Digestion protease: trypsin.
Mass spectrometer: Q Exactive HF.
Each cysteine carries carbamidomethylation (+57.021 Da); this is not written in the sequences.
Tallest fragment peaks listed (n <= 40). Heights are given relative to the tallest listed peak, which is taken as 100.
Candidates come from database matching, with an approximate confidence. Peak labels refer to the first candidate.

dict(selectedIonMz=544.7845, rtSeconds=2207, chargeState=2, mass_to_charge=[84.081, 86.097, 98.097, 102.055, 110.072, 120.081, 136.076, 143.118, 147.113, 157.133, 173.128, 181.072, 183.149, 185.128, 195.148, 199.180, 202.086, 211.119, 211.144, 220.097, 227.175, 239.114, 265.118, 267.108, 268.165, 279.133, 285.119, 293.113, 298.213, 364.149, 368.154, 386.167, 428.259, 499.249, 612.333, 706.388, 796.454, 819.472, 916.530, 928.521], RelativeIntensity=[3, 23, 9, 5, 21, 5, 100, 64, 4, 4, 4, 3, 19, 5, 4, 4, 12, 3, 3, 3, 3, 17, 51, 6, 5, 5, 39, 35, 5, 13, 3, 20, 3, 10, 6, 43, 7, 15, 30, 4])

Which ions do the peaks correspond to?
136.076 (Imm-Y), 265.118 (a2), 285.119 (y2), 293.113 (b2), 86.097 (Imm-L/I), 110.072 (Imm-H), 386.167 (y3), 239.114 (int TH), 364.149 (b3), 499.249 (y4), 796.454 (y7), 612.333 (y5), 267.108 (y2-H2O), 185.128 (int AL), 298.213 (int ALL), 102.055 (Imm-E), 157.133 (int AL-CO), 199.180 (int LL-CO), 227.175 (int LL), 211.119 (int TH-CO), 368.154 (y3-H2O)

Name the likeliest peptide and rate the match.
YEALLLTHE
Posterior probability: 99%